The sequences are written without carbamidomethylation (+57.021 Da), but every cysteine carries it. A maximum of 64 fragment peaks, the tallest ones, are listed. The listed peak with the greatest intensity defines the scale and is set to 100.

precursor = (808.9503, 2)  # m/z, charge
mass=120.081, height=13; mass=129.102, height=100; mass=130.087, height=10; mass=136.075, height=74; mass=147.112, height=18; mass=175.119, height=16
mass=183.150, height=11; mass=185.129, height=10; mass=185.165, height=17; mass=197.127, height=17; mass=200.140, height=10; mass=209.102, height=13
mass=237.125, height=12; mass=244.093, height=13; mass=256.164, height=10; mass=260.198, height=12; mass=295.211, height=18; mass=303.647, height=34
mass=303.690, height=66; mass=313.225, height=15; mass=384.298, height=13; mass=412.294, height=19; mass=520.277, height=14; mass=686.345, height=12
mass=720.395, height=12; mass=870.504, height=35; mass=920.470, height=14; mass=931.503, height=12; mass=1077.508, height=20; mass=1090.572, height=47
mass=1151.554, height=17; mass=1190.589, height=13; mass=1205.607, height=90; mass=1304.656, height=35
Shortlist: {"KAIVDGLAESIMELK": 0.99}
Modifications: none
Calculated monoisotopic mass: 1615.8855 Da
Backbone bonds with an ion: 9 of 14
Protein: SPFH domain-containing protein (IGS65_006640, A0AAX1K0Y4)
Location: 223-237
Annotated peaks:
  147.11 y1
  260.20 y2
  520.28 y4
  720.40 y6
  920.47 y8
  1090.57 y10
  1205.61 y11
  1304.66 y12
  200.14 b2
  313.23 b3
  412.29 b4
  129.10 y1-18
  130.09 y1-17
  295.21 b3-18
  384.30 a4

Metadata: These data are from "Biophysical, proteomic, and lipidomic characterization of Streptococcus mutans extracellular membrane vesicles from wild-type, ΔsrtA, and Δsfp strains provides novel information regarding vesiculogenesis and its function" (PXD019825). Taxonomy: Streptococcus mutans serotype C. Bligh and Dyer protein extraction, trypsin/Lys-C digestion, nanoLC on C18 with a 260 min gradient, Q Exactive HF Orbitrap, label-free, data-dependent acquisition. The sample: material: cytoplasmic membrane; medium: Terleckyj defined medium; genotype: wild type. Digestion protease: trypsin. Measurements were performed with Q Exactive HF as the instrument.